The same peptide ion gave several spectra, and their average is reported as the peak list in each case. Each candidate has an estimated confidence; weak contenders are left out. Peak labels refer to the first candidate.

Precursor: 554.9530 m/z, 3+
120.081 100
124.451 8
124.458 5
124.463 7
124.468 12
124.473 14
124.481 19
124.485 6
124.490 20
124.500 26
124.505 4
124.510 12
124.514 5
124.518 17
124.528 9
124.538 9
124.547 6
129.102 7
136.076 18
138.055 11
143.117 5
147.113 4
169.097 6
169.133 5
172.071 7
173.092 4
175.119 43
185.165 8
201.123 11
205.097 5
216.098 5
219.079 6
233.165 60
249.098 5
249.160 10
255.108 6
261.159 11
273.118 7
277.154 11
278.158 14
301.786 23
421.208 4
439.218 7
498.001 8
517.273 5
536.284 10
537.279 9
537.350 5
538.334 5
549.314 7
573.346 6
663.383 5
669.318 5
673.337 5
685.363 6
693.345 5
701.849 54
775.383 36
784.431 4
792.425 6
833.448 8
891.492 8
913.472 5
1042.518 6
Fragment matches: 175.119: y1 +R, 573.346: y4 +ELR, 673.337: y11^2, 701.849: y12^2 +G, 775.383: y13^2 +F, 261.159: b2 +IF, 685.363: y5-NH3, 784.431: y6-NH3, 913.472: y7-NH3, 1042.518: y8-NH3, 233.165: a2, 172.071: int. GN, 173.092: int. TA, 205.097: int. FG, 216.098: int. NT, 255.108: int. GNT-H2O, 273.118: int. GNT, 120.081: immonium F
ID: IFGNTAEEVEELRR, 0.90
Modifications: none
Monoisotopic mass: 1661.8373 Da
Matched intensity: 47%
Bonds covered: 5 of 13
From protein: Glycogen phosphorylase (glgP, P0AC86)
Species: Escherichia coli
Order not fixed by the main ion series: N4-E10, E11-R13

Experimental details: The sample was sourced from Escherichia coli. Fragmentation technique: HCD.